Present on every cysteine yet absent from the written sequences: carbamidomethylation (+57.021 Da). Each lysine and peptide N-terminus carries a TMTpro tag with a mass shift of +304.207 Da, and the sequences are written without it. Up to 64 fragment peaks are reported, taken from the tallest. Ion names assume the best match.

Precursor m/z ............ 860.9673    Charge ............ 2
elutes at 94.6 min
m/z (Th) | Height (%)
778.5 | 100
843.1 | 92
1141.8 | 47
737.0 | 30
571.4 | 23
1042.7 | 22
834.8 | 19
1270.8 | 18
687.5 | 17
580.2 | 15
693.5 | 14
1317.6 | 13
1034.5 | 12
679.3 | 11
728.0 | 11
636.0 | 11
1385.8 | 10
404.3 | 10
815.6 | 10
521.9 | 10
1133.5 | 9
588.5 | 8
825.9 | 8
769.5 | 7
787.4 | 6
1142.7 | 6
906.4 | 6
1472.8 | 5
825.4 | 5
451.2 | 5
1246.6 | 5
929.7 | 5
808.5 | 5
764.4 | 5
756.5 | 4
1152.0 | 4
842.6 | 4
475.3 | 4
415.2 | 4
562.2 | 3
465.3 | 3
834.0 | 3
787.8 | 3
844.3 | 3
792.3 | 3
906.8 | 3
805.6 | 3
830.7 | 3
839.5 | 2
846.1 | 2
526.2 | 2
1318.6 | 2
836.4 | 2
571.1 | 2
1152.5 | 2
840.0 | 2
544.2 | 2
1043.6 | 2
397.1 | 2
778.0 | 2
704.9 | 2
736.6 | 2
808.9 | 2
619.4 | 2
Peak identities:
1141.8 b8
571.4 b3-NH3
1042.7 b7
1270.8 b9
687.5 b4
580.2 y5
1317.6 y12
1034.5 y9
679.3 y6
1385.8 b10
404.3 b1
815.6 b5
1133.5 y10
588.5 b3
1142.7 b8 13C
906.4 y8
1472.8 b11
451.2 y4
1246.6 y11
929.7 b6
475.3 b2
562.2 y5-H2O
792.3 y7
1318.6 y12 13C
1043.6 b7 13C
Candidates, best first:
1) VALVQNLVEDSTE 0.99
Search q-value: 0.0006
From protein: O-methyltransferase (KY5_6672c, A0A291QIR9)
Protein positions: 276-288
Protein's organism: Streptomyces formicae
Specificity: one end was not made by the enzyme
Order not shown by the fragments: T12-E13

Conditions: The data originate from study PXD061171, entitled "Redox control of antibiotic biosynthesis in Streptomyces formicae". Sample: Streptomyces formicae. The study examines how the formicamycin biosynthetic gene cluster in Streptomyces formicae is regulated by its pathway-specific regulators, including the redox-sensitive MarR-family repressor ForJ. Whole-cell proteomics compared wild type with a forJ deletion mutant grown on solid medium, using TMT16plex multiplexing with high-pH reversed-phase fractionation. Conditions of this sample: material: whole-cell biomass; medium: SFM agar; time: 5 days growth. Proteins were digested with trypsin. Which instrument and fragmentation? Orbitrap Eclipse and CID. Low-resolution MS/MS; allow 0.5 m/z on fragment masses.